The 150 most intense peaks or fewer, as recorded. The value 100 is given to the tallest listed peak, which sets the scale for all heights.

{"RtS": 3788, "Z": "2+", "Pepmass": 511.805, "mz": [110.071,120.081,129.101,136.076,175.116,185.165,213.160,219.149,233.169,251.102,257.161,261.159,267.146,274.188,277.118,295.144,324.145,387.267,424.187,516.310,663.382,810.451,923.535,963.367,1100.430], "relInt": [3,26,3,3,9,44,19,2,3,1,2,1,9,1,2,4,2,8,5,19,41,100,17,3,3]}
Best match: VLFFELVR
Reliability: high, 99%
Monoisotopic mass: 1021.5961 Da; Matched intensity: 90%; Observed mass: 1021.595 Da
Matched peaks: y6 at 810.451; a2 at 185.165; y5 at 663.382; imm. F at 120.081; y4 at 516.310; b2 at 213.160; y7 at 923.535; y1 at 175.116; y3 at 387.267; int FFE at 424.187; int FF at 295.144; y2-NH3 at 257.161; int FE at 277.118; y2 at 274.188; int LF at 261.159

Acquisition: The proteins had been digested by trypsin.